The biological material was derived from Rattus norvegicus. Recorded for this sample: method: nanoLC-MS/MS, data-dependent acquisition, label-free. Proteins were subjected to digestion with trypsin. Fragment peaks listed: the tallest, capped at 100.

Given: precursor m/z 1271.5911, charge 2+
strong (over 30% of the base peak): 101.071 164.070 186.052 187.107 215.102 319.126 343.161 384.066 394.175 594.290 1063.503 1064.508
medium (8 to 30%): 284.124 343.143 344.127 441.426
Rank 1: DVQMTQSPSYLAASPGESVSISC(+57.02)K, probability 0.60
Fragment annotation: 101.071 = imm. Q, 187.107 = a2, 215.102 = b2, 284.124 = int PGE, 343.161 = b3, 394.175 = y3, 594.290 = y5, 1063.503 = y10, 1064.508 = y10 isotope